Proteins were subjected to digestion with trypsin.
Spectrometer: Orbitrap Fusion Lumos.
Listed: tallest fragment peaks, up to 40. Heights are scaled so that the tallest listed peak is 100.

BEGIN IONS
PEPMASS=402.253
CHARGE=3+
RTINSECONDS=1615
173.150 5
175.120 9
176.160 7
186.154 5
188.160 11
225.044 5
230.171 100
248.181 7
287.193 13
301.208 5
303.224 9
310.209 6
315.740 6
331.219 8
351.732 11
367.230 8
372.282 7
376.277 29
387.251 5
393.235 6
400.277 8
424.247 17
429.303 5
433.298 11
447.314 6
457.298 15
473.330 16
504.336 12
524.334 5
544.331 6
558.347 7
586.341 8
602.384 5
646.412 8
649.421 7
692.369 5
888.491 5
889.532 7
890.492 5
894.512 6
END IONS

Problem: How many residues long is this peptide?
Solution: Number of residues: 7.

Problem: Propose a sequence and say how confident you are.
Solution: (tmt)-GLGESRK(tmt) (high)

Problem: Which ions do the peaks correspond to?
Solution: 230.17 (whole tag) | 376.28 (y1) | 457.30 (b3) | 287.19 (b1) | 400.28 (b2) | 586.34 (b4) | 558.35 (a4) | 372.28 (a2) | 310.21 (y3^2) | 602.38 (y3-NH3) | 429.30 (a3)

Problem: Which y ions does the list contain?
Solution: y1 and y3.

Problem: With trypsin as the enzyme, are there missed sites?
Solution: It contains 1, located after R6.

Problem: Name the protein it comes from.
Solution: Myelin protein P0 (Mpz, P27573), residues 239 to 245.